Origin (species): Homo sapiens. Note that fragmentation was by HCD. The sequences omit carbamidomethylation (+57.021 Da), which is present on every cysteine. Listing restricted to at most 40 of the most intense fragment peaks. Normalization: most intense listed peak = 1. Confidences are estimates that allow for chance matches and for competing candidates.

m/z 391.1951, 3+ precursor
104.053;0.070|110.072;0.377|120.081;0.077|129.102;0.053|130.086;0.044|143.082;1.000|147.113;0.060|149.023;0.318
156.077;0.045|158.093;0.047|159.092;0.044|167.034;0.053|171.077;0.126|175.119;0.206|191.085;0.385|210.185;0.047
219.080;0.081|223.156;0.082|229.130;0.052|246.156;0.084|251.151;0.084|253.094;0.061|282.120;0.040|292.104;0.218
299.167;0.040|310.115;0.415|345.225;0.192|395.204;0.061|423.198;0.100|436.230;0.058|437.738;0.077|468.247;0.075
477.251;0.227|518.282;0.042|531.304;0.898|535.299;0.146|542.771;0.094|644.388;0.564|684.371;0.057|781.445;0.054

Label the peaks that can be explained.
175.119: y1
246.156: y2
345.225: y3
531.304: y4
644.388: y5
781.445: y6
477.251: y8 2+
542.771: y9 2+
219.080: b2
158.093: y1-NH3
229.130: y2-NH3
468.247: y8-H2O 2+
191.085: a2
223.156: int HL-CO
251.151: int HL
253.094: int DH
310.115: int GDH
423.198: int GDHL
104.053: Imm-M
110.072: Imm-H
159.092: Imm-W

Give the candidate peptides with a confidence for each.
SMGDHLWVAR
Conf.: high, 99%

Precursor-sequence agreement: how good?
+2.6 ppm, based on a calculated m/z of 391.1941.

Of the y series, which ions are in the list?
y1, y2, y3, y4, y5, y6, y8 and y9.

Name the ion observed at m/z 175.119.
The signal at m/z 175.119 corresponds to y1, namely the last residue (R), charge 1+.